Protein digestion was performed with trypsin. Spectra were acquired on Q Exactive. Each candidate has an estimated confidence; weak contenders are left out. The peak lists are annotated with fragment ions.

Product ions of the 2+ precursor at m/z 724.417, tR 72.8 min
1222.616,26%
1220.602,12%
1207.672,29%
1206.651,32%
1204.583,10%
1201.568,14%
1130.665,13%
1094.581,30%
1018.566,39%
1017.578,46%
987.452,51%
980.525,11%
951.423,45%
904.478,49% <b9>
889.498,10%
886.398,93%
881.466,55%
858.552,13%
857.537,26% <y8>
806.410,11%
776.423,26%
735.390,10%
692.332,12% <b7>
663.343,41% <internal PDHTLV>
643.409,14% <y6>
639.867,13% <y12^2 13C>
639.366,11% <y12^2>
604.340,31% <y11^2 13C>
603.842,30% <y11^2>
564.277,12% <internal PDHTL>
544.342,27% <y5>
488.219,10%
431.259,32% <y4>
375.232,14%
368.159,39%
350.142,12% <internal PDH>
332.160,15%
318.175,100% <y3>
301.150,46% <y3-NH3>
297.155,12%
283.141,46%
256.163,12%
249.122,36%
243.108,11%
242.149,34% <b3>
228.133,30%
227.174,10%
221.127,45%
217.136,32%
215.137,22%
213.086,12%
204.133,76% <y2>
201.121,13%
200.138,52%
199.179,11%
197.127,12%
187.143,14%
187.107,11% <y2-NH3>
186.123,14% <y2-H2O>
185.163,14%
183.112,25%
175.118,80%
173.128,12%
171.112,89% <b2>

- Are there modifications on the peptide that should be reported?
  No, there is none to report.

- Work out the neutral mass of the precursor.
  Evaluating 2 × (m/z − 1.00728) gives 1446.819 Da.

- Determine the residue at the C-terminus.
  K, that is, lysine.

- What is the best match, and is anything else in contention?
  GLAPDHTLVLINGK
Match probability: 99%

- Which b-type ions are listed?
  b2, b3, b7 and b9.

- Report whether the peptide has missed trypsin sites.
  Missed sites: 0.